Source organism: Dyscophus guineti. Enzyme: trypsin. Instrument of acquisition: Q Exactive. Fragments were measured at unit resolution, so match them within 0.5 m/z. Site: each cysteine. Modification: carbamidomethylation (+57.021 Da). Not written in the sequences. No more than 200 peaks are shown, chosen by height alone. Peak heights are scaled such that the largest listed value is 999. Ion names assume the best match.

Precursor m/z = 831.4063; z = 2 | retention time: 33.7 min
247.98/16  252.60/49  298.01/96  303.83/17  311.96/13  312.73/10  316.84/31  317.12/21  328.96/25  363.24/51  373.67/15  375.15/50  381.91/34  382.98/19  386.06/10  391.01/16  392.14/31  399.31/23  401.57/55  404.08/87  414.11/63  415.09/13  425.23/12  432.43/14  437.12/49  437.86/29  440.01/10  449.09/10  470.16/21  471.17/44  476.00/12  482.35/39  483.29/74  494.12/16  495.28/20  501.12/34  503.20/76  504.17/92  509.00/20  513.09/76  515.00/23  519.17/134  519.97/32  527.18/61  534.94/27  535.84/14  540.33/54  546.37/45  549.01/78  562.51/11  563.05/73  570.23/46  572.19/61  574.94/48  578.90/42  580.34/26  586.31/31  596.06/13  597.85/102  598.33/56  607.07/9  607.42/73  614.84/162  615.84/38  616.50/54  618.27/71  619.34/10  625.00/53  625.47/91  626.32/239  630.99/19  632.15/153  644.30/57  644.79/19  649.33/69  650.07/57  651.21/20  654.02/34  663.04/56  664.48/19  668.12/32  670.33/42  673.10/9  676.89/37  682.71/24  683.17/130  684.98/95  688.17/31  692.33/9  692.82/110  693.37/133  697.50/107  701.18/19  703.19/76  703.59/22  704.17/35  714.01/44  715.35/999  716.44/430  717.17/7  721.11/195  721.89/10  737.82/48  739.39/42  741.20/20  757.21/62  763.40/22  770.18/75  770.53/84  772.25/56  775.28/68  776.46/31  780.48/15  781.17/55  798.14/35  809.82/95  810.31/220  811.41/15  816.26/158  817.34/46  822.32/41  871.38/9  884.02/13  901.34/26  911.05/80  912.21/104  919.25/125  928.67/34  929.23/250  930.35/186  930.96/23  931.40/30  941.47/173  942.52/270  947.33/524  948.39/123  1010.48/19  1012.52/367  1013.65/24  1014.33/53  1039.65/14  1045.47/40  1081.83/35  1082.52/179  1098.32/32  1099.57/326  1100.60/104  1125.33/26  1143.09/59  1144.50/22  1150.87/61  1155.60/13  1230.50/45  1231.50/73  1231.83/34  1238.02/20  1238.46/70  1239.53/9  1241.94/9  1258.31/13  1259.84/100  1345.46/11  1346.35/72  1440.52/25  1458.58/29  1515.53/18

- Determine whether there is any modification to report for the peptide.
  No modifications to list.

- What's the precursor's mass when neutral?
  (m/z − 1.00728) × 2 = 1660.798 Da.

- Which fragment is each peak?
  519.17 [y5]; 618.27 [y6 +V]; 715.35 [y7 +P]; 941.47 [y9 +IL]; 1012.52 [y10 +A]; 1099.57 [y11 +S]; 563.05 [b6]; 650.07 [b7 +S]; 721.11 [b8 +A]; 947.33 [b10 +IL]; 1458.58 [b15]; 810.31 [y8-H2O]; 1082.52 [y11-NH3]; 692.82 [y14-H2O++]; 414.11 [b5-H2O]; 632.15 [b7-H2O]; 703.19 [b8-H2O]; 816.26 [b9-H2O]; 929.23 [b10-H2O]; 1440.52 [b15-H2O]; 404.08 [y4 or a5]; 415.09 [b5-H2O 13C]; 519.97 [y5 13C]; 619.34 [y6 13C]; 651.21 [b7 13C]; 716.44 [y7 13C]; 817.34 [b9-H2O 13C]; 930.35 [b10-H2O 13C]; 948.39 [b10 13C]; 1013.65 [y10 13C]; 1100.60 [y11 13C]

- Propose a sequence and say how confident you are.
  GDSGDMSAILPVDSLGK
Confidence: confident

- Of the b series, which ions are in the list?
  b6, b7, b8, b10 and b15.

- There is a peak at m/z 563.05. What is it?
  m/z 563.05 is assigned as b6, that is, the first 6 residues (GDSGDM), charge 1+.

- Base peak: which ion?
  The ion at m/z 715.35 is y7, corresponding to the last 7 residues (PVDSLGK), charge 1+.

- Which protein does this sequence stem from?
  PRIT domain-containing protein (A0AAU7BBB6), residues 2087 to 2103.